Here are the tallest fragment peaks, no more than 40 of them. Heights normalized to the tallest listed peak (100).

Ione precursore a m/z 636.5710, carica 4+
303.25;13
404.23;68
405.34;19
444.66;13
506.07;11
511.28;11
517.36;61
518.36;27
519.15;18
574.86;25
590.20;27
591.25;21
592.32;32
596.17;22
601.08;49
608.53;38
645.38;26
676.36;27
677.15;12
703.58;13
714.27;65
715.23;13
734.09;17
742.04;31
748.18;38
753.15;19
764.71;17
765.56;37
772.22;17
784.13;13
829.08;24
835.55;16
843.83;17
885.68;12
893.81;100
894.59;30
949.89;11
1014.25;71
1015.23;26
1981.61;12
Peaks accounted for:
mz,ion
303.25,y3
404.23,y4
405.34,y4 M+1
444.66,y8(2+)
511.28,b5-H2O or b9(2+)
517.36,y5
518.36,y5 M+1
590.20,y10(2+) or b15-H2O(3+)
596.17,b15(3+)
645.38,y6
676.36,b17(3+)
714.27,b18(3+)
748.18,b19(3+)
753.15,y13-H2O(2+)
764.71,b13(2+)
829.08,b14(2+)
843.83,y14(2+)
893.81,b15(2+)
949.89,b16(2+)
1014.25,b17(2+)
Candidate sequences: {"[+42.0106]-SKAEAESLYQSKYEELQITAGR": "weak, 45%", "SKAEAESLYQSK[+42.0106]YEELQITAGR": "very weak, 15%", "SK[+42.0106]AEAESLYQSKYEELQITAGR": "very weak, 15%", "another sequence or form": "very weak, 25%"}
The doubt is over which residue is modified.

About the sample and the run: The sample derives from Arabidopsis thaliana. Digestion was done with trypsin. Mass spectrometer used: LTQ Orbitrap Velos. Fragments were measured at unit resolution, so match them within 0.5 m/z.